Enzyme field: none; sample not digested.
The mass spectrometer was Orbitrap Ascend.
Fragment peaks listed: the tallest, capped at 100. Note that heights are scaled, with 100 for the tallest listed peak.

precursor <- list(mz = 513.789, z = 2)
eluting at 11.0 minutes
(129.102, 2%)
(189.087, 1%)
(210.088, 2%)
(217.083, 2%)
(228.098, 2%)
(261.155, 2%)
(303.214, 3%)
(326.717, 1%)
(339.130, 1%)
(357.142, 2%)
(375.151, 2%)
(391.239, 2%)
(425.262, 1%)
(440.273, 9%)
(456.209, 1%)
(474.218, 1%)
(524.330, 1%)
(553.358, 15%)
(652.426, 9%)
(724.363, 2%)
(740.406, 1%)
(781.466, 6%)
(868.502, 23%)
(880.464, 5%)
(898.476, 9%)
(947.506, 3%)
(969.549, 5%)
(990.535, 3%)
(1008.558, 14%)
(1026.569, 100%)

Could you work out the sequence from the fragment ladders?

Precursor: m/z 513.789; charge: 2+; neutral mass: 1025.563 Da.

y ladder (C-terminus first), start = water + proton (19.018):
y2 303.214: +284.196 = tentatively K + R, order unknown
y3 440.273: +137.059 = H
y4 553.358: +113.085 = L/I
y5 652.426: +99.068 = V
y6 781.466: +129.040 = E
y7 868.502: +87.036 = S
y8 969.549: +101.047 = T
Between the last y ion and the whole peptide (MH+): 57.02 = G

From a start of one proton (1.007), the b ions read from the N-terminal end:
b 375.151: +374.144 = a gap, left open
b 474.218: +99.067 = V
b 724.363: +250.145 = tentatively H + L/I, order unknown
b 880.464: +156.101 = R
Going from the last b ion to the whole peptide (MH+ minus water): 128.10 = K

Matched peptide: GTSEVIHRK. Calculated mass: 1025.562 Da. The steps do not tell L from I, so the letters chosen there are not shown by the ladders.

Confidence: 99%
Annotation:
303.214,y2
440.273,y3
553.358,y4
652.426,y5
326.717,y5++
781.466,y6
391.239,y6++
868.502,y7
969.549,y8
375.151,b4
474.218,b5
724.363,b7
880.464,b8
129.102,y1-H2O
228.098,b3-H2O
357.142,b4-H2O
456.209,b5-H2O
1026.569,precursor